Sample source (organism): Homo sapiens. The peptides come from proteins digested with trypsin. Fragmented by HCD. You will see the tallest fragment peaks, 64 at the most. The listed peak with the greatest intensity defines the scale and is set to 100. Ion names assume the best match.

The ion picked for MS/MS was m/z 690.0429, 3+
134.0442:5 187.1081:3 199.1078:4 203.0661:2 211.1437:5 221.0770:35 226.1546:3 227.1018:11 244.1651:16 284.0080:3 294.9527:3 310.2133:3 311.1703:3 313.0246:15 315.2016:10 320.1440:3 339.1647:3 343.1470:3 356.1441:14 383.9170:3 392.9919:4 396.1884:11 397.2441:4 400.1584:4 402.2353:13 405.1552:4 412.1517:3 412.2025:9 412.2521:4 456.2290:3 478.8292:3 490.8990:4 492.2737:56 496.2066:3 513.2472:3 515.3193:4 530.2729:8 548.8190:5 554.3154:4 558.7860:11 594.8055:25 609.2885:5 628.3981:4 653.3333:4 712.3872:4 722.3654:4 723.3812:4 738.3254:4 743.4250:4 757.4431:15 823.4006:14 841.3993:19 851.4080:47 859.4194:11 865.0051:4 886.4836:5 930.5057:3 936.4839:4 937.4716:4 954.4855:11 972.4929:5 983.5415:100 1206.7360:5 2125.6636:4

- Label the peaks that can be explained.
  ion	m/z
y2	244.1651
y3	315.2016
y4	402.2353
y5	515.3193
y6	628.3981
y7	757.4431
y8	886.4836
y9	983.5415
y9²⁺	492.2737
y10²⁺	548.8190
b4	412.2521
b9	859.4194
b10	972.4929
y2-H2O	226.1546
b7-H2O	653.3333
b9-H2O	841.3993
b10-H2O	954.4855
internal-PE-CO	199.1078
internal-LP	211.1437
internal-PE	227.1018
internal-PEQ(deam)	356.1441

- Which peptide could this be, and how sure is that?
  {"LGLQDGSTSLLPEQ(deam)LLSAPK": "high, 99%"}

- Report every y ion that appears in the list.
  y2, y3, y4, y5, y6, y7, y8, y9 and y10.